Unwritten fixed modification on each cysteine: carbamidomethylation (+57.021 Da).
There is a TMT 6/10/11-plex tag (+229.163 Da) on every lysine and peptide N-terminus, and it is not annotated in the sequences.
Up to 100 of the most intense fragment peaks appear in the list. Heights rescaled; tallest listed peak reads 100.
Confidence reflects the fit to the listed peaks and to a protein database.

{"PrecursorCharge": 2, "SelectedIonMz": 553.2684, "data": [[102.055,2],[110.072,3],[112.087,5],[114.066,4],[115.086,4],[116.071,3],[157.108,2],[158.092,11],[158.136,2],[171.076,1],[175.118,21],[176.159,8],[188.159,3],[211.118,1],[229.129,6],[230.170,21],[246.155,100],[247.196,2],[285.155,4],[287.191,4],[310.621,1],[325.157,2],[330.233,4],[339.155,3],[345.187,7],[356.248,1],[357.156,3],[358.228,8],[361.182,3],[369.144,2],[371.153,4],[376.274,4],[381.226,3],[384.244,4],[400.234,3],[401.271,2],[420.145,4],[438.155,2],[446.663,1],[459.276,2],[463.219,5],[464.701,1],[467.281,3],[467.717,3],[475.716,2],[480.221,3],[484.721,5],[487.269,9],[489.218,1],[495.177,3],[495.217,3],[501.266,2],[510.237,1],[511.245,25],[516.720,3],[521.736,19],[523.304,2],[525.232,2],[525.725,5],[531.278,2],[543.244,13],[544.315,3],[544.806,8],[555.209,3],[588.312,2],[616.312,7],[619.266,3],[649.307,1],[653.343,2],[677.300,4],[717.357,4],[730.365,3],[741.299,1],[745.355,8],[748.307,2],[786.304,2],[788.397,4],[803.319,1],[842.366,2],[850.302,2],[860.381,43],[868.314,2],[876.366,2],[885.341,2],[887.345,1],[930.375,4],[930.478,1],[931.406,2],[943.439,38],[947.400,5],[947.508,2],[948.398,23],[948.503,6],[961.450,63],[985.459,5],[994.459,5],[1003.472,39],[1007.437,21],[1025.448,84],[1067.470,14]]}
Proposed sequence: QEEEDAR (99%)
Modified residues: only the fixed ones
Backbone bonds with an ion: 6 of 6
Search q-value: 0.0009
Source protein: SH3 domain-containing protein (NEMVEDRAFT_v1g79346, A7RF47)
Organism: Nematostella vectensis
Observed mass: 1104.522 Da
Fragment ions: 246.155 -> y2, 860.381 -> b5, 230.170 -> cleaved tag, 175.118 -> y1, 158.092 -> y1-NH3, 487.269 -> b2, 358.228 -> b1, 745.355 -> b4, 616.312 -> b3, 229.129 -> y2-NH3, 112.087 -> imm(R-NH3), 330.233 -> a1, 717.357 -> a4, 619.266 -> y5, 361.182 -> y3, 588.312 -> a3, 748.307 -> y6, 102.055 -> imm(E), 459.276 -> a2, 157.108 -> y1-H2O, 842.366 -> b5-H2O

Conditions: Sample from Nematostella vectensis. Sample details: material: decellularized mesoglea (extracellular matrix). Enzyme: trypsin. Instrument of acquisition: Q Exactive.